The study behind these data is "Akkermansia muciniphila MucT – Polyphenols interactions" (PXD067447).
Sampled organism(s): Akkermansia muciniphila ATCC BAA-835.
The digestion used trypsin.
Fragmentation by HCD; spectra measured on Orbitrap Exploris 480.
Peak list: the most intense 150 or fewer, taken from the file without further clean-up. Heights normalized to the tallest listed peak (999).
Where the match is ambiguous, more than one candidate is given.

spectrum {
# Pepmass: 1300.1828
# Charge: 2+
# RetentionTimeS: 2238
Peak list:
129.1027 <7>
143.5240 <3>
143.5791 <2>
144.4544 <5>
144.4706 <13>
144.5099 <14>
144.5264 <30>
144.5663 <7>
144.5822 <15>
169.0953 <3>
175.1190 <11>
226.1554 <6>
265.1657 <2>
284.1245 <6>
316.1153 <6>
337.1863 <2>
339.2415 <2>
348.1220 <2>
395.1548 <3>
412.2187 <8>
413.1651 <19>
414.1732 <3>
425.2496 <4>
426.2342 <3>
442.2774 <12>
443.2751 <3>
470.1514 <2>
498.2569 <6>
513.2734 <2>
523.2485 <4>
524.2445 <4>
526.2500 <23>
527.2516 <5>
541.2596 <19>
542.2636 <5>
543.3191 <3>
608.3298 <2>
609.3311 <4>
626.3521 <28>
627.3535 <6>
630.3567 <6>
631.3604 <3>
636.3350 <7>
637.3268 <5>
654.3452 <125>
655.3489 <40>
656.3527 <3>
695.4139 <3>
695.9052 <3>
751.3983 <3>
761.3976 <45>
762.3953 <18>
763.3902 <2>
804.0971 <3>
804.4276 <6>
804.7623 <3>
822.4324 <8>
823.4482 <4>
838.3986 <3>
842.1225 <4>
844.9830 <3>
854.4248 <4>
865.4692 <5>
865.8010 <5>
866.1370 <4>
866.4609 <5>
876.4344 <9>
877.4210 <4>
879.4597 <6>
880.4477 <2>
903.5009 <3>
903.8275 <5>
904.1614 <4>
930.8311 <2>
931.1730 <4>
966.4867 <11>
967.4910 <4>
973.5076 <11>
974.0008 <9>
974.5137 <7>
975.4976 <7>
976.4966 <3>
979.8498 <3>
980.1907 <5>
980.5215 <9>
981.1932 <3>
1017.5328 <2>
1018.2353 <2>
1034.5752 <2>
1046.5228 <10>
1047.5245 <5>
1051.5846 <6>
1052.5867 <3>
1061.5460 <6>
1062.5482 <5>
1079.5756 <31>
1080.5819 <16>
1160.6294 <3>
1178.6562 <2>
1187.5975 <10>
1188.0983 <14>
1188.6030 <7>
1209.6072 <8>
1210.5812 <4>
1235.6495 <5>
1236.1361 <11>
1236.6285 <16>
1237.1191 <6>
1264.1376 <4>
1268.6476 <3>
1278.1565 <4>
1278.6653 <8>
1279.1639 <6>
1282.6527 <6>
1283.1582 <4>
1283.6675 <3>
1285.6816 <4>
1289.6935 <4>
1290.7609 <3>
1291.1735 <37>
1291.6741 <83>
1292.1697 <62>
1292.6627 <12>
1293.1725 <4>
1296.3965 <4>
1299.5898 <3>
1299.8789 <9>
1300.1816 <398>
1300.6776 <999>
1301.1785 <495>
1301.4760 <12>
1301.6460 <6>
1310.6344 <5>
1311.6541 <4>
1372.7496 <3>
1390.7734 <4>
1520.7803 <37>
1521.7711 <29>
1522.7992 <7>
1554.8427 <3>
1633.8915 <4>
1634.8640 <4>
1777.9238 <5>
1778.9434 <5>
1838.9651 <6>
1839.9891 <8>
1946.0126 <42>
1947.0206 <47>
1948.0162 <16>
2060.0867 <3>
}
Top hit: KPGEEIPAGSLPLTYAVDMSTPVAR
ID confidence: confident
Theoretical neutral mass: 2598.3363 Da
Explained intensity: 89%
Bond coverage: 20 of 24
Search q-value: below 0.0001
Source protein: OmpA/MotB domain protein (Amuc_1512, B2ULE6)
Fragment assignments: int(PA) 169.0953; y1 175.1190; b2 226.1554; b3-18 265.1657; int(PGE) 284.1245; int(GEE) 316.1153; b4 412.2187; int(PGEE) 413.1651; y4-17 425.2496; int(PAGSL) 426.2342; y4 442.2774; b5-18 523.2485; b5-17 524.2445; int(PGEEI) 526.2500; int(PGEEI) isotope 527.2516; b5 541.2596; b5 isotope 542.2636; y5 543.3191; a6 626.3521; a6 isotope 627.3535; y6 630.3567; y6 isotope 631.3604; b6-18 636.3350; b6-17 637.3268; b6 654.3452; b6 isotope 655.3489; b6 2nd isotope 656.3527; b7 751.3983; y7 761.3976; y7 isotope 762.3953; b8-18 804.4276; b8 822.4324; y8 876.4344; b9 879.4597; y17-18^2 880.4477; b10 966.4867; b10 isotope 967.4910; y19^2 973.5076; y19^2 isotope 974.0008; y9 975.4976; y9 isotope 976.4966; y10 1046.5228; y10 isotope 1047.5245; a11 1051.5846; a11 isotope 1052.5867; b11-18 1061.5460; b11-18 isotope 1062.5482; b11 1079.5756; b11 isotope 1080.5819; y23^2 1187.5975; y23^2 isotope 1188.0983; y23^2 2nd isotope 1188.6030; y11 1209.6072; y24^2 1236.1361; y24^2 isotope 1236.6285; b13 1289.6935; precursor-18^2 1291.1735; precursor-17^2 1291.6741; precursor-17^2 isotope 1292.1697; precursor-17^2 2nd isotope 1292.6627; precursor-17^2 3rd isotope 1293.1725; precursor^2 1300.1816; precursor^2 isotope 1300.6776; precursor^2 2nd isotope 1301.1785; y12 1310.6344; b14-18 1372.7496; b14 1390.7734; y14 1520.7803; y14 isotope 1521.7711; y15 1633.8915; y17 1777.9238; b18 1838.9651; y19 1946.0126; y19 isotope 1947.0206; y19 2nd isotope 1948.0162